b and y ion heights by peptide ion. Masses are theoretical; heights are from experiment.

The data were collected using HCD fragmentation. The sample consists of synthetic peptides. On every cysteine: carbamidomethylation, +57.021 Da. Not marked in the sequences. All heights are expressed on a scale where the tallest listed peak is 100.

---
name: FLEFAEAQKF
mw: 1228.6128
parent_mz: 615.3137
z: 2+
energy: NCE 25
data:
  166.086: 5  # y1
  261.160: 54  # b2
  294.181: 15  # y2
  390.202: 23  # b3
  422.240: 4  # y3
  485.237: 2  # y8^2
  493.277: 11  # y4
  532.774: 2  # b9^2
  537.271: 5  # b4
  541.779: 3  # y9^2
  608.308: 4  # b5
  622.320: 15  # y5
  693.357: 26  # y6
  737.350: 5  # b6
  808.388: 4  # b7
  840.425: 47  # y7
  936.446: 7  # b8
  969.468: 100  # y8
  1064.541: 2  # b9
  1082.552: 11  # y9

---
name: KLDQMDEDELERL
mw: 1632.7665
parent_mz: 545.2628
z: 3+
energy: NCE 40
data:
  132.102: 8  # y1
  242.186: 7  # b2
  265.668: 3  # y4^2
  288.203: 35  # y2
  357.213: 16  # b3
  417.246: 100  # y3
  485.272: 17  # b4
  530.330: 81  # y4
  616.312: 10  # b5
  659.372: 34  # y5
  731.339: 22  # b6
  774.399: 25  # y6
  860.382: 3  # b7
  903.442: 8  # y7
  975.409: 8  # b8
  1018.469: 3  # y8
  1104.451: 2  # b9

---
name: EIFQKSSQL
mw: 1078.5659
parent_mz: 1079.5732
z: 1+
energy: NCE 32
data:
  243.134: 69  # b2
  260.160: 3  # y2
  390.202: 37  # b3
  434.225: 4  # y4
  518.261: 28  # b4
  562.320: 100  # y5
  646.356: 20  # b5
  690.378: 23  # y6
  733.388: 62  # b6
  820.420: 25  # b7
  837.446: 44  # y7
  948.479: 20  # b8

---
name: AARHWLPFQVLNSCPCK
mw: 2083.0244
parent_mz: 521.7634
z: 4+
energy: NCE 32
data:
  147.113: 6  # y1
  202.602: 2  # y3^2
  299.183: 3  # b3
  307.143: 8  # y2
  311.664: 6  # b5^2
  368.206: 20  # b6^2
  404.196: 67  # y3
  416.732: 25  # b7^2
  436.242: 7  # b4
  490.267: 37  # b8^2
  554.296: 100  # b9^2
  564.227: 10  # y4
  603.830: 34  # b10^2
  622.321: 12  # b5
  651.259: 19  # y5
  717.394: 3  # b12^2
  735.405: 72  # b6
  765.302: 51  # y6
  878.386: 12  # y7
  977.454: 3  # y8
  979.526: 8  # b8
  1107.585: 4  # b9

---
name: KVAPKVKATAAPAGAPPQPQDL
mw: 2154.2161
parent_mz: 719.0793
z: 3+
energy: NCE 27
data:
  132.102: 3  # y1
  228.171: 3  # b2
  247.129: 5  # y2
  299.208: 7  # b3
  375.187: 6  # y3
  396.261: 1  # b4
  472.240: 100  # y4
  524.355: 2  # b5
  533.343: 7  # b11^2
  581.869: 1  # b12^2
  617.388: 3  # b13^2
  623.424: 3  # b6
  645.898: 6  # b14^2
  681.417: 63  # b15^2
  697.352: 2  # y6
  729.943: 16  # b16^2
  778.470: 7  # b17^2
  794.404: 26  # y7
  842.499: 97  # b18^2
  891.025: 1  # b19^2
  955.055: 2  # b20^2
  994.641: 2  # b10
  1012.568: 1  # b21^2
  1065.678: 8  # b11
  1090.553: 1  # y11
  1233.768: 3  # b13
  1290.789: 2  # b14
  1361.826: 28  # b15

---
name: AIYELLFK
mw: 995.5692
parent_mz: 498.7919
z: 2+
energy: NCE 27
data:
  147.113: 2  # y1
  185.128: 18  # b2
  294.181: 7  # y2
  348.192: 1  # b3
  406.731: 8  # y6^2
  407.265: 3  # y3
  463.273: 2  # y7^2
  477.234: 1  # b4
  520.349: 8  # y4
  649.392: 12  # y5
  812.455: 100  # y6
  925.539: 2  # y7

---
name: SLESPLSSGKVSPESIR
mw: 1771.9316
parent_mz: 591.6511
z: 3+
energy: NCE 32
data:
  175.119: 11  # y1
  201.123: 56  # b2
  288.203: 2  # y2
  301.169: 4  # y5^2
  330.166: 13  # b3
  344.685: 2  # y6^2
  375.235: 7  # y3
  417.198: 4  # b4
  458.267: 1  # y8^2
  486.777: 3  # y9^2
  504.278: 2  # y4
  514.251: 3  # b5
  530.293: 8  # y10^2
  573.809: 30  # y11^2
  601.330: 24  # y5
  630.351: 11  # y12^2
  678.878: 100  # y13^2
  688.362: 32  # y6
  722.394: 73  # y14^2
  786.915: 90  # y15^2
  787.431: 86  # y7
  843.457: 3  # y16^2
  915.526: 5  # y8
  972.547: 13  # y9
  1059.579: 12  # y10
  1146.611: 14  # y11
  1259.695: 3  # y12
  1356.748: 1  # y13

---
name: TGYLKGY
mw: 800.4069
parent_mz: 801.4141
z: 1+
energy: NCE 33
data:
  159.076: 4  # b2
  322.140: 100  # b3
  367.198: 49  # y3
  435.224: 11  # b4
  480.282: 8  # y4
  563.319: 4  # b5
  620.340: 11  # b6
  643.345: 2  # y5

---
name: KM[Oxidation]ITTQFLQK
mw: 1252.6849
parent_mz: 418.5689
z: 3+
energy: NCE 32
data:
  147.113: 97  # y1
  195.114: 16  # b3^2
  268.166: 8  # y4^2
  275.171: 54  # y2
  276.138: 35  # b2
  296.162: 5  # b5^2
  388.255: 68  # y3
  389.222: 57  # b3
  490.269: 30  # b4
  535.324: 100  # y4
  554.297: 5  # b9^2
  563.302: 5  # y9^2
  591.317: 24  # b5
  663.382: 14  # y5
  719.376: 14  # b6
  764.430: 8  # y6

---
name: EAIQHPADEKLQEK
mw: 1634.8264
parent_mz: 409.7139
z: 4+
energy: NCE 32
data:
  147.113: 20  # y1
  201.087: 3  # b2
  259.153: 5  # y4^2
  276.155: 19  # y2
  323.200: 9  # y5^2
  353.189: 7  # y9^3
  387.721: 29  # y6^2
  398.875: 8  # y10^3
  404.214: 16  # y3
  441.561: 1  # y11^3
  442.230: 2  # b4
  445.235: 7  # y7^2
  479.256: 2  # y12^3
  480.753: 15  # y8^2
  517.298: 53  # y4
  529.280: 100  # y9^2
  597.809: 14  # y10^2
  645.393: 11  # y5
  661.839: 1  # y11^2
  774.436: 10  # y6
  889.463: 16  # y7
  960.500: 15  # y8
  1057.552: 16  # y9

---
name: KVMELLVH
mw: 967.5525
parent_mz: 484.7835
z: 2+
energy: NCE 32
data:
  156.077: 100  # y1
  228.171: 7  # b2
  255.145: 34  # y2
  359.211: 2  # b3
  368.229: 10  # y3
  371.202: 1  # y6^2
  481.313: 8  # y4
  488.254: 7  # b4
  601.338: 6  # b5
  610.356: 8  # y5
  714.422: 11  # b6
  741.396: 39  # y6
  813.490: 7  # b7
  840.465: 18  # y7

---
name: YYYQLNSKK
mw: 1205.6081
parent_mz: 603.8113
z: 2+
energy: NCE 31
data:
  147.113: 6  # y1
  275.208: 3  # y2
  327.134: 32  # b2
  362.240: 5  # y3
  440.748: 14  # y7^2
  476.283: 11  # y4
  490.197: 3  # b3
  522.280: 14  # y8^2
  589.367: 21  # y5
  618.256: 2  # b4
  717.425: 25  # y6
  880.489: 100  # y7
  1043.552: 19  # y8

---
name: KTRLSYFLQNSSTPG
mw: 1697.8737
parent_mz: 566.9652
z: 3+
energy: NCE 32
data:
  173.092: 100  # y2
  274.140: 3  # y3
  448.753: 3  # b7^2
  505.295: 5  # b8^2
  569.324: 7  # b9^2
  626.346: 5  # b10^2
  669.862: 3  # b11^2
  713.378: 1  # b12^2
  749.430: 2  # b6
  763.902: 1  # b13^2
  896.499: 3  # b7
  1009.583: 3  # b8
  1137.641: 2  # b9

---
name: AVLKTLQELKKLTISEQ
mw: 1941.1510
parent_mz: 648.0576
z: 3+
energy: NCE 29
data:
  147.076: 100  # y1
  171.113: 34  # b2
  276.119: 11  # y2
  284.197: 8  # b3
  363.151: 12  # y3
  377.745: 2  # b7^2
  412.292: 4  # b4
  442.266: 3  # b8^2
  473.782: 2  # y8^2
  476.235: 4  # y4
  513.340: 6  # b5
  530.324: 10  # y9^2
  577.283: 3  # y5
  626.424: 6  # b6
  626.903: 6  # b11^2
  658.875: 2  # y11^2
  683.445: 13  # b12^2
  715.417: 5  # y12^2
  733.969: 18  # b13^2
  754.482: 8  # b7
  765.940: 23  # y13^2
  790.511: 33  # b14^2
  818.462: 8  # y7
  829.988: 25  # y14^2
  834.027: 25  # b15^2
  883.525: 12  # b8
  886.530: 41  # y15^2
  898.548: 45  # b16^2
  946.557: 8  # y8
  996.609: 6  # b9
  1059.641: 2  # y9
  1124.704: 3  # b10